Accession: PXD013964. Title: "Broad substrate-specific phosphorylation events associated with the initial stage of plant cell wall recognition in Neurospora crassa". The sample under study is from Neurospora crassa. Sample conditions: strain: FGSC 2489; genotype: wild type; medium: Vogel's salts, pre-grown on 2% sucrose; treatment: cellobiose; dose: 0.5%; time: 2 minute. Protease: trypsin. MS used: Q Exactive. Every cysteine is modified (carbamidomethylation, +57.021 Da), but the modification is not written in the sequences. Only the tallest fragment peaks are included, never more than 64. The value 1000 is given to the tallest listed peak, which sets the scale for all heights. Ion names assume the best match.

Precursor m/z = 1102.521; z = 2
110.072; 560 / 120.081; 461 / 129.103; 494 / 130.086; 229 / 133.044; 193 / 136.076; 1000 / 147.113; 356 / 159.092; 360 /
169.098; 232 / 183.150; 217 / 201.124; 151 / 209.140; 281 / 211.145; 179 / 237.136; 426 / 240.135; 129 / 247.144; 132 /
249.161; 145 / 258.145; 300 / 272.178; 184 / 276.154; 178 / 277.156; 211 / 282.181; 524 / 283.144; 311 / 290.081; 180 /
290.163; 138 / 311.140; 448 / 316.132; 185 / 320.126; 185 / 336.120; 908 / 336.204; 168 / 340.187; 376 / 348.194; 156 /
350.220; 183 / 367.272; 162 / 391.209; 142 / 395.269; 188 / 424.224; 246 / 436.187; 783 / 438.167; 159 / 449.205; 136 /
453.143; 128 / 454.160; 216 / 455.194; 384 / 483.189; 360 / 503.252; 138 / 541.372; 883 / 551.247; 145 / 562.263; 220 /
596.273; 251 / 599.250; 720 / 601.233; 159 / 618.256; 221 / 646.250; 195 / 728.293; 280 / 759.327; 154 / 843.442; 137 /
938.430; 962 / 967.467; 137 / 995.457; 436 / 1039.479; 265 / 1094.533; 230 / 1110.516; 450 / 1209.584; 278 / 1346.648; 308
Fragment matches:
  136.076 immonium Y
  938.430 y_7
  336.120 b_3
  436.187 y_3
  599.250 y_4
  110.072 immonium H
  129.103 y_1-H2O
  120.081 immonium F
  1110.516 y_9
  311.140 int(FY)
  995.457 b_8
  237.136 int(VH)
  455.194 a_4
  340.187 int(PLE)
  483.189 b_4
  147.113 y_1
  283.144 int(FY-CO)
  1346.648 y_11
  258.145 y_2-H2O
  209.140 int(VH-CO)
  728.293 y_5
  1209.584 y_10
  1039.479 y_8
  424.224 int(FYL)
  1094.533 b_9
  130.086 y_1-NH3
  618.256 a_5
  183.150 int(PL-CO)
  277.156 int(YL)
  646.250 b_5
  133.044 immonium C(cam)
  320.126 int(GDF)
  350.220 int(LVH)
  290.081 int(CE)
  211.145 int(PL)
  276.154 y_2
  336.204 int(VHV)
  249.161 int(YL-CO)
  503.252 int(PLEY)
  967.467 a_8
  453.143 int(EYC)
Best candidate: YGDFYLVHVATPLEYCEK, 99%
Modified residues: only the fixed ones | Molecular formula: C103H146N22O30S | Calculated monoisotopic mass: 2203.0296 Da | Intensity explained: 74% | Bond coverage: 13 of 17 | From protein: Sulfate adenylyltransferase (cys-11, Q7SE75) | Measured neutral mass: 2203.027 Da